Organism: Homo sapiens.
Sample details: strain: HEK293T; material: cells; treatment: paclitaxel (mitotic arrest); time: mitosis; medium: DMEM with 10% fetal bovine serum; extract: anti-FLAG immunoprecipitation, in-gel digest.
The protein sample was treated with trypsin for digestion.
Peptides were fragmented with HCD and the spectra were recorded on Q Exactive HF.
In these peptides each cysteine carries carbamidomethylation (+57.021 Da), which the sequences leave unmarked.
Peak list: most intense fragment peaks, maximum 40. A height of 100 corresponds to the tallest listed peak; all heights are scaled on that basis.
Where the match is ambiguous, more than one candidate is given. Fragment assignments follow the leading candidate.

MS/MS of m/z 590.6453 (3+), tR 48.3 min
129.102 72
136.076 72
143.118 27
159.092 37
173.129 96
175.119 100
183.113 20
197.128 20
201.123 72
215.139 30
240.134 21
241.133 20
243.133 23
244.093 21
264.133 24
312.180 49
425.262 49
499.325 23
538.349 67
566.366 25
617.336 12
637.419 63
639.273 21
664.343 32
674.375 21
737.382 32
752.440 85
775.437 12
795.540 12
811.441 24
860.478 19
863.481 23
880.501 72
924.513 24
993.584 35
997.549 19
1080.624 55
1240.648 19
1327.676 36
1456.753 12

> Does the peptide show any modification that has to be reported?
No reportable modification.

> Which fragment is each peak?
175.119 y1 | 312.180 y2 | 425.262 y3 | 538.349 y4 | 637.419 y5 | 752.440 y6 | 880.501 y7 | 993.584 y8 | 1080.624 y9 | 1240.648 y10 | 1327.676 y11 | 664.343 y11^2 | 201.123 b2 | 863.481 y7-NH3 | 183.113 b2-H2O | 173.129 a2 | 215.139 int(LE-CO) | 243.133 int(LE) | 244.093 int(QD)

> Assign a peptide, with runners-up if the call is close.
{"LSLESCSLQDVLLHR": 0.99}

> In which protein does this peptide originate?
Dual serine/threonine and tyrosine protein kinase (DSTYK, Q6XUX3), residues 636 to 650.